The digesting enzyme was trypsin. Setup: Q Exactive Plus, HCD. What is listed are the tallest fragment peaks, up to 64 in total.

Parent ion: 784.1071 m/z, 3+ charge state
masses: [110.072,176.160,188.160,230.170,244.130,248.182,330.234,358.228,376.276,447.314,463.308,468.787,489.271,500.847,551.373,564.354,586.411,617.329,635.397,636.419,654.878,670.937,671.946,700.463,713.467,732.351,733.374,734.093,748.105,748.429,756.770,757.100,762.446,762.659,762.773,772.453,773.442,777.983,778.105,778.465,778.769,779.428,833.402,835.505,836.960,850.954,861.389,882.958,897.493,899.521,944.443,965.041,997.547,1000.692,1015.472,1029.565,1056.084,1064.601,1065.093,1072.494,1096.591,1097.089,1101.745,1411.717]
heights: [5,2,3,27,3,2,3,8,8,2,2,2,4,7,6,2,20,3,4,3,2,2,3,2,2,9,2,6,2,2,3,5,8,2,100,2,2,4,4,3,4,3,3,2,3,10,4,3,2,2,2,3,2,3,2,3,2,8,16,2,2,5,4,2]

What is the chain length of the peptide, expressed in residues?
15 residues.

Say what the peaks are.
376.276 -> y1 +K(+229.16), 586.411 -> y3 +PL, 1000.692 -> y5 +GK(+229.16), 500.847 -> y5++, 1101.745 -> y6 +T, 551.373 -> y6++, 636.419 -> y8++ +GI, 671.946 -> y9++ +A, 358.228 -> b1 +(+229.16)-Q, 489.271 -> b2 +M, 617.329 -> b3 +Q, 732.351 -> b4 +D, 861.389 -> b5 +E, 882.958 -> b12++, 1015.472 -> b7-CH4SO, 1072.494 -> b8-CH4SO, 330.234 -> a1, 833.402 -> a5, 762.773 -> precursor-CH4SO+++, 778.105 -> precursor-H2O+++, 230.170 -> cleaved tag

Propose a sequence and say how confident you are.
(+229.16)-QMQDEM(+15.99)AGITGK(+229.16)PLK(+229.16)
Assignment confidence: high, 99%

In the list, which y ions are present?
y1, y3, y5, y6, y8 and y9.

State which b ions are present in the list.
b1, b2, b3, b4, b5 and b12.